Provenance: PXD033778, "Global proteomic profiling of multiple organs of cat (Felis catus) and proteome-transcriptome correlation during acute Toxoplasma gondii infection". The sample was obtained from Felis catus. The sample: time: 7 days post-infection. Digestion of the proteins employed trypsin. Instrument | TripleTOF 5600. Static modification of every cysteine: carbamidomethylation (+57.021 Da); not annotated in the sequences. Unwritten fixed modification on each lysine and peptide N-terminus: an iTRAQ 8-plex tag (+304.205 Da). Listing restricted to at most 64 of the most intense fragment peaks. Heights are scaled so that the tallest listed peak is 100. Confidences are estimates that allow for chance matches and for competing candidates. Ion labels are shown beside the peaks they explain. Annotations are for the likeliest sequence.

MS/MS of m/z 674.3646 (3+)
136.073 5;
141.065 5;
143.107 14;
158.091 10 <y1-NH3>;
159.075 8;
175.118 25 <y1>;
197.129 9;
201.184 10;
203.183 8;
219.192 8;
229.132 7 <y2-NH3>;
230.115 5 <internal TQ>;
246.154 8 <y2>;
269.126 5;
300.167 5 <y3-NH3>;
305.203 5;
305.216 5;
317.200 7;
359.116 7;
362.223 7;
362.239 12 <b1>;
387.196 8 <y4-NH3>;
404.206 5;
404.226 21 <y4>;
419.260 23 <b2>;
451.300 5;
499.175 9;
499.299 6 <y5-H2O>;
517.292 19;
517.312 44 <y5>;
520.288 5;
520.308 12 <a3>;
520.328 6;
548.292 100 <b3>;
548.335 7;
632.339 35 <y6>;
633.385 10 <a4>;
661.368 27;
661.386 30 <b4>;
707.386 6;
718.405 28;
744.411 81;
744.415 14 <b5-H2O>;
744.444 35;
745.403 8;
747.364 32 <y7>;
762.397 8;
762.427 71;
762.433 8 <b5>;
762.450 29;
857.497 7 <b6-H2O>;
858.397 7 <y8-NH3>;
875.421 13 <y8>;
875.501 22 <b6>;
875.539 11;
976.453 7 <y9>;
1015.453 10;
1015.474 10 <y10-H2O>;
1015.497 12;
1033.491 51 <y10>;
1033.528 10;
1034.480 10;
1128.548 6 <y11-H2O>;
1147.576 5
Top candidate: GGELTLLGTQDDISAAR 0.99
Modifications: only the fixed ones
Molecular formula: C78[13C]7H145N24[15N]O31
Explained intensity: 51%
Backbone bonds with an ion: 15 of 16
From protein: E3 ubiquitin-protein ligase (DTX3L, A0ABI7Z3F3)
Position in protein: 333-349
Species: Felis catus
Residues whose order the peaks leave open: S14-A15